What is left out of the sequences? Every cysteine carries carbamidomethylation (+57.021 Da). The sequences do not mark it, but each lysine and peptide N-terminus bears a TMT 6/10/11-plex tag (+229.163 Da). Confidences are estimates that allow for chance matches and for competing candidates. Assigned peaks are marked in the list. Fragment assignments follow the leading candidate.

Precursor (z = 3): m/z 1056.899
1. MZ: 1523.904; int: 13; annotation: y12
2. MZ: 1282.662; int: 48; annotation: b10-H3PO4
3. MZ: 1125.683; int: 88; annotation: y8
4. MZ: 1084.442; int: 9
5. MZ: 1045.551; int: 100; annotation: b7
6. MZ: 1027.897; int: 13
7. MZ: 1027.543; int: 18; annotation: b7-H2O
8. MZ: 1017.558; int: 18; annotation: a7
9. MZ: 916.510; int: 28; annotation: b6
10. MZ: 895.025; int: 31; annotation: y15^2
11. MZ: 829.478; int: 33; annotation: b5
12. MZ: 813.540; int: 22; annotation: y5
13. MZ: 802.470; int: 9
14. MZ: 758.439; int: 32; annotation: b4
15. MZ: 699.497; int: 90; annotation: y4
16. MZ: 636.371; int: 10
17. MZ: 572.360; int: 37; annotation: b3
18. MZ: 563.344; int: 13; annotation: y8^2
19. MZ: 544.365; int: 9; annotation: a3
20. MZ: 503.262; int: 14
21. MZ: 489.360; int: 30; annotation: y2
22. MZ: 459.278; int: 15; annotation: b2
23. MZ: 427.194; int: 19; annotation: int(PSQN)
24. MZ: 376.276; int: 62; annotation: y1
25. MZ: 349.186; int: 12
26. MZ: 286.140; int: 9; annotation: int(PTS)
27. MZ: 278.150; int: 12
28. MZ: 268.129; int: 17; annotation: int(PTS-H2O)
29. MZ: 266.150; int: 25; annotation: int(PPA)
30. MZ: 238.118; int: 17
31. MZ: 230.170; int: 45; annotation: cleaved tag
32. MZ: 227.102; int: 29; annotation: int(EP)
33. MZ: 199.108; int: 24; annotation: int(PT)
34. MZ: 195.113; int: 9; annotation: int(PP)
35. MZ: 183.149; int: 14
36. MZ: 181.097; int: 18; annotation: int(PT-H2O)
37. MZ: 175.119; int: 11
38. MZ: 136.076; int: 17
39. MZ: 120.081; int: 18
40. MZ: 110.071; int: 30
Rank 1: TQLWASEPGT(+79.97)PPAPTSLPSQNPILK
Match probability: 0.99
PTMs: phosphorylation on T10
Elemental formula: C135[13C]8H229N32[15N]2O44P
Monoisotopic mass: 3167.6674 Da
Explained intensity: 83%
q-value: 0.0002
Species: Rattus norvegicus

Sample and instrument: The sample comes from Rattus norvegicus. Sample conditions: strain: INS-1E; material: cell lysate; medium: Krebs-Ringer bicarbonate HEPES buffer; extract: TiO2 phosphopeptide-enriched; multiplexed conditions: high glucose 16.7 mM and low glucose 2.5 mM at 5, 30 and 60 min. Protein digestion was performed with trypsin. The mass spectrometer used for acquisition was LTQ Orbitrap Elite.